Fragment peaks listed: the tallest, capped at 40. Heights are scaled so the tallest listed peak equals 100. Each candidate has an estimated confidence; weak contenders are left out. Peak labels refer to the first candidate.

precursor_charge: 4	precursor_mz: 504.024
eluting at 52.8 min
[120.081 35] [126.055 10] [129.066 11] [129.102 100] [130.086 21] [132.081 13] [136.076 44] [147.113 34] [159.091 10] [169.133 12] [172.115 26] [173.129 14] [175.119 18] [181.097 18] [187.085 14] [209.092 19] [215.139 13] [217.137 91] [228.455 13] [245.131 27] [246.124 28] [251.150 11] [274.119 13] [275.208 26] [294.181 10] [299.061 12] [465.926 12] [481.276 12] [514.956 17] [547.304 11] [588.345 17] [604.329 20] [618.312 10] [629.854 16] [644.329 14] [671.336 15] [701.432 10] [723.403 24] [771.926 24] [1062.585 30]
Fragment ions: [(147.113, "y1 +K"), (275.208, "y2 +K"), (604.329, "y5 +DVD"), (1062.585, "y9"), (723.403, "y13++"), (771.926, "y14++ +P"), (514.956, "y14+++"), (547.304, "y15+++ +P"), (245.131, "b2 +ML"), (129.102, "y1-H2O"), (130.086, "y1-NH3"), (217.137, "a2"), (215.139, "internal TI"), (481.276, "internal PPSAK"), (120.081, "imm F")]
Ranked matches:
- MLEPPPSAKPFTIDVDKK: 0.90
Chemical formula: C92H149N21O27S | Monoisotopic mass: 2012.0652 Da | Matched intensity: 55% | Bond coverage: 8 of 17 | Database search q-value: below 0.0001 | Measured neutral mass: 2012.067 Da | Residues the ladder does not order: M1-L2, P6-K9, P10-I13, D14-D16

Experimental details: The sample derives from Homo sapiens. The sample: strain: HEK-293T; material: nuclear extract; extract: mNeonGreen-Trap immunoprecipitation. Digestion of the proteins employed trypsin. MS instrument: Orbitrap Exploris 480 | fragmentation: HCD.